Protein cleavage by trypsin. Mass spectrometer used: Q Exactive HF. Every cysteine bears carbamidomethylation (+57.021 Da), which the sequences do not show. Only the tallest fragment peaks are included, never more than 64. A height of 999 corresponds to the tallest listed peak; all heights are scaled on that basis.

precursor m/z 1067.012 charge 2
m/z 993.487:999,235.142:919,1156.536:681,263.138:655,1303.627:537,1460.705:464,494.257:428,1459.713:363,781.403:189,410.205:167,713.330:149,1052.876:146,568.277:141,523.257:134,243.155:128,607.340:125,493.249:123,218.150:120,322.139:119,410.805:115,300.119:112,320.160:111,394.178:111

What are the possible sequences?
  YVFTYGVFYPDSSIFEAK (99%)

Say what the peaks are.
218.15 y2, 494.26 y4, 607.34 y5, 781.40 y7, 993.49 y9, 1156.54 y10, 1303.63 y11, 1459.71 y13, 263.14 b2, 410.21 b3, 493.25 b4-H2O, 713.33 b6-H2O, 235.14 a2, 300.12 int(PDS), 320.16 int(YGV), 322.14 int(TYG), 1460.71 y13 M+1

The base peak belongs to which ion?
m/z 993.487 is due to y9, that is, the last 9 residues (PDSSIFEAK), charge 1+.

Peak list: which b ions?
b2 and b3.

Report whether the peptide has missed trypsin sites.
No, none.